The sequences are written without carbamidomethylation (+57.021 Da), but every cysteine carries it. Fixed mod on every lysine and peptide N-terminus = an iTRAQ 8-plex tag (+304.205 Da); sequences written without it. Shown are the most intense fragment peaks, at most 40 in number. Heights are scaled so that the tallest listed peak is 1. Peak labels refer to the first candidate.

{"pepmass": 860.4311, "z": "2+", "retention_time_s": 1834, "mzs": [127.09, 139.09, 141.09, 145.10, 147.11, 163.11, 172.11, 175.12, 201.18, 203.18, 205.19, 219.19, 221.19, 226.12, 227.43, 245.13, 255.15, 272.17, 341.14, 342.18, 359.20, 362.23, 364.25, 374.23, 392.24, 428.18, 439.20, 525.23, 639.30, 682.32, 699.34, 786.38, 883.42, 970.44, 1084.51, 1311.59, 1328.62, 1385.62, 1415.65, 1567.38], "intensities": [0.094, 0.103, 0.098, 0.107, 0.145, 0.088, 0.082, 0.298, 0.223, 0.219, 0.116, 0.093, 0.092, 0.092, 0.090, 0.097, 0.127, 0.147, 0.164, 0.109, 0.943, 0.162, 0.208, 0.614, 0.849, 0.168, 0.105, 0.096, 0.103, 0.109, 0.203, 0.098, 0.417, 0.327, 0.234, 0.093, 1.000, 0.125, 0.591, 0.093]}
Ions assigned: y1 (175.12); y2 (272.17); y3 (359.20); y6 (699.34); y7 (786.38); y8 (883.42); y10 (1084.51); y12 (1328.62); b1 (392.24); y2-NH3 (255.15); y3-NH3 (342.18); y6-NH3 (682.32); y12-NH3 (1311.59); a1 (364.25); internal-PQ (226.12); internal-PF (245.13); internal-SPQD (428.18); internal-PSPQD (525.23)
Likeliest peptide: SPFNSPSPQDSPR - 99%
Elemental formula: C67[13C]7H114N21[15N]O25
Backbone bonds with an ion: 8 of 12
Observed mass: 1718.848 Da
Stretches of unproven order: P2-F3, N4-S5, P8-D10

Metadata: Source organism: Capra hircus. Recorded for this sample: strain: Anhui white goat; material: ovary; itraq mix: prepubertal and pubertal ovaries. Enzymatic digestion was performed using trypsin. Spectra were acquired on Q Exactive HF.